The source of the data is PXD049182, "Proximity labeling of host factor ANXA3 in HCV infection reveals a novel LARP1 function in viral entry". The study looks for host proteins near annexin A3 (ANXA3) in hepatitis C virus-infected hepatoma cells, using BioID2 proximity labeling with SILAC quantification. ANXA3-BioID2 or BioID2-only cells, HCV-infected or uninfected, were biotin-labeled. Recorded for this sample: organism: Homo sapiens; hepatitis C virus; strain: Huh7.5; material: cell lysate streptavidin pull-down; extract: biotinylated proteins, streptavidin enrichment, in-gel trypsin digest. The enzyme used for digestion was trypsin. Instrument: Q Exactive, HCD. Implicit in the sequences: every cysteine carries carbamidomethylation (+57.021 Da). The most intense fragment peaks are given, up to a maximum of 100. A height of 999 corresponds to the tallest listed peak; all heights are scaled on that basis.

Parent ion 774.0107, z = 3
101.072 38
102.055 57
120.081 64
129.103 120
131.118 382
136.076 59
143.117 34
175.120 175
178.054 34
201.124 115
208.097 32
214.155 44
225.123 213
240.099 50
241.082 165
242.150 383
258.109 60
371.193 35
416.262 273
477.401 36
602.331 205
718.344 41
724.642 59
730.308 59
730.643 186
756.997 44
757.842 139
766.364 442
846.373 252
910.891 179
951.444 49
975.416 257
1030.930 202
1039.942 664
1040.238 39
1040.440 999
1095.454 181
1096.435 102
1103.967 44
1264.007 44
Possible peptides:
  IQEEECPPRDDFSDADQLR	very strong
Modifications: only the fixed ones; Theoretical neutral mass: 2319.0074 Da; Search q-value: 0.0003; Source protein: NEDD4 family-interacting protein 2 (NDFIP2, Q9NV92)
Ions assigned: immonium Q 101.072, immonium E 102.055, immonium F 120.081, y1 175.120, a2 214.155, b2-NH3 225.123, internal QE-H2O 240.099, b2 242.150, internal QE 258.109, b3 371.193, y3 416.262, y5 602.331, y13-NH3^2+ 757.842, y13^2+ 766.364, y14^2+ 846.373, y15^2+ 910.891, y8 951.444, y16^2+ 975.416, y17-H2O^2+ 1030.930, y17^2+ 1039.942, y17^2+ 13C 1040.440, y18-NH3^2+ 1095.454, y18^2+ 1103.967